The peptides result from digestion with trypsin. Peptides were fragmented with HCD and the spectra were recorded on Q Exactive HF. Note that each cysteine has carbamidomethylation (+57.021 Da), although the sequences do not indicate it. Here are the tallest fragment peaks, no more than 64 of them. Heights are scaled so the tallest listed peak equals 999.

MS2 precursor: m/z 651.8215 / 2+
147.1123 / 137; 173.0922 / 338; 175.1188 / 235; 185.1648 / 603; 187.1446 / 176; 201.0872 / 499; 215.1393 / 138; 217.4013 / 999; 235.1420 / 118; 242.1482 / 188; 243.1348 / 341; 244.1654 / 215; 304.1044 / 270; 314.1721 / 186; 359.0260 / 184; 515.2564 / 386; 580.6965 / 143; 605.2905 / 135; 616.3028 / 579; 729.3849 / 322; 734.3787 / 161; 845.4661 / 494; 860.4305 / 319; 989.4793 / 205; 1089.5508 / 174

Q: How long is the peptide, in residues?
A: 12 residues long.

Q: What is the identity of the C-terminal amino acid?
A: R = arginine.

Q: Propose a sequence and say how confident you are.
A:
1. AELEMITGGPER (confidence 99%)

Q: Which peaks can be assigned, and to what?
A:
a2: 173.0922
y1: 175.1188
int. IT-CO: 187.1446
b2: 201.0872
int. IT: 215.1393
int. EL: 243.1348
b3: 314.1721
y5: 515.2564
y6: 616.3028
y7: 729.3849
y8: 860.4305
y9: 989.4793

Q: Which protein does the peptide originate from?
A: von Willebrand factor A domain-containing protein 2 (VWA2, A0AAA9SUQ2), residues 485 to 496.

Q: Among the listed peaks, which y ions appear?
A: y1, y5, y6, y7, y8 and y9.

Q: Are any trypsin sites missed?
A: No, none.